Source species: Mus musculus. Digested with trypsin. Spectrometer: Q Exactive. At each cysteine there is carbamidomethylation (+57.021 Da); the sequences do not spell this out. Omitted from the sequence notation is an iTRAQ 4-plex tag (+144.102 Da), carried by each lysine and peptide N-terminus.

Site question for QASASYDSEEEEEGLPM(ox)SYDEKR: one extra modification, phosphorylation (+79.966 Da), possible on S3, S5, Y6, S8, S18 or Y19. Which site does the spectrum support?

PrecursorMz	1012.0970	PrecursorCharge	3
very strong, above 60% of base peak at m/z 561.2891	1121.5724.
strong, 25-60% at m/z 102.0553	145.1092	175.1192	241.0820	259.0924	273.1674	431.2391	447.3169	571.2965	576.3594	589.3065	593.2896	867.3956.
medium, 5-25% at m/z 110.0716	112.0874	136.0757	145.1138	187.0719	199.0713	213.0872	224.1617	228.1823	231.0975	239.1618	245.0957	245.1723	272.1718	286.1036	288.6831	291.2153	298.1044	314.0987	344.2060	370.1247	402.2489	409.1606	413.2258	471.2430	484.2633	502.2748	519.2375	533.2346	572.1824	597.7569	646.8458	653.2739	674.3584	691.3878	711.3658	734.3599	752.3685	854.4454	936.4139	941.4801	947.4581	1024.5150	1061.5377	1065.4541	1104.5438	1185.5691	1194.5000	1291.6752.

Evidence: b6 at 752.3685 and b7 at 867.3956. Fits S8. Does not fit Y6. The assignment to S8 agrees with b5 at 589.3065, b6 at 752.3685 and b7 at 867.3956, while the assignment to S5 does not. The fragment evidence, b3 at 431.2391, b5 at 589.3065 and b7 at 867.3956, agrees with S8 but not with S3. The modification lies on S8, hence QASASYDS(ph)EEEEEGLPM(ox)SYDEKR.

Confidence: 99%
Explained peaks:
* 175.1192 = y1 +R
* 447.3169 = y2 +K
* 224.1617 = y2^2
* 576.3594 = y3 +E
* 288.6831 = y3^2
* 691.3878 = y4 +D
* 854.4454 = y5 +Y
* 941.4801 = y6 +S
* 471.2430 = y6^2
* 1185.5691 = y8 +PM(ox)
* 593.2896 = y8^2
* 273.1674 = b1 +Q
* 344.2060 = b2 +A
* 431.2391 = b3 +S
* 502.2748 = b4 +A
* 589.3065 = b5 +S
* 752.3685 = b6 +Y
* 867.3956 = b7 +D
* 674.3584 = y4-17
* 1024.5150 = y7-64
* 1121.5724 = y8-64
* 561.2891 = y8-64^2
* 1291.6752 = y10-64
* 413.2258 = b3-18
* 484.2633 = b4-18
* 571.2965 = b5-18
* 734.3599 = b6-18
* 1065.4541 = b9-98
* 1194.5000 = b10-98
* 245.1723 = a1
* 187.0719 = internal EG
* 231.0975 = internal EE-28
* 241.0820 = internal EE-18
* 245.0957 = internal PM(ox)
* 259.0924 = internal EE
* 402.2489 = internal EK
* 102.0553 = imm. E
* 112.0874 = imm. R-17
* 136.0757 = imm. Y
* 145.1092 = cleaved tag